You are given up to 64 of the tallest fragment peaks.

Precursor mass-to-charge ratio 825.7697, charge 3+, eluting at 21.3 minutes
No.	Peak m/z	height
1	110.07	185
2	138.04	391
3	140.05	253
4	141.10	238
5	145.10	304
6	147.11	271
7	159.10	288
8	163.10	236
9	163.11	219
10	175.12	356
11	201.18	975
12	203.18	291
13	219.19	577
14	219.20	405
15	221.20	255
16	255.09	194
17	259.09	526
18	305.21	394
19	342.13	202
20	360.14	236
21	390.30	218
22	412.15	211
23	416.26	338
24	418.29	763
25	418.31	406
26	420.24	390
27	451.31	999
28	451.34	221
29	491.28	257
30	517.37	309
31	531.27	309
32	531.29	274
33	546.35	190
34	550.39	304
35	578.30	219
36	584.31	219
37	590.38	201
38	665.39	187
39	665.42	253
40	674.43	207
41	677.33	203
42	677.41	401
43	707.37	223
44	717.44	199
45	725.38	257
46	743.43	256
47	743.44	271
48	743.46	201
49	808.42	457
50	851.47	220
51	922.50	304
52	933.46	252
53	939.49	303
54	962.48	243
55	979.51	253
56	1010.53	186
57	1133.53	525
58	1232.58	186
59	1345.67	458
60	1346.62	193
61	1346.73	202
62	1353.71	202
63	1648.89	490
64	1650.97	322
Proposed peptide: (+304.21)-DASFTISDNQIQGEDVK(+304.21) (near certain)
Modifications: an iTRAQ 8-plex tag on the N-terminus and an iTRAQ 8-plex tag on K17
Molecular formula: C92[13C]14H171N27[15N]2O38
Monoisotopic mass: 2474.2750 Da
Bonds covered: 8 of 16
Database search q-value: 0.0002
Observed mass: 2474.287 Da
Peak annotations: 305.21 (intact tag), 420.24 (b1), 451.31 (y1), 491.28 (b2), 550.39 (y2), 578.30 (b3), 665.42 (y3), 707.37 (b4-H2O), 725.38 (b4), 808.42 (b5-H2O), 851.47 (y5)

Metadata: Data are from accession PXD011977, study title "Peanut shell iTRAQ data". Sample species: Arachis hypogaea. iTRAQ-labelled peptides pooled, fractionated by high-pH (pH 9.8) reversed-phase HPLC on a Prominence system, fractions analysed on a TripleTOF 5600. The sample: run type: fraction series; material: shell; extract: high-pH reversed-phase peptide fraction; itraq channels: mixed treatment conditions. Enzyme used for proteolysis: trypsin. Acquisition instrument: TripleTOF 5600.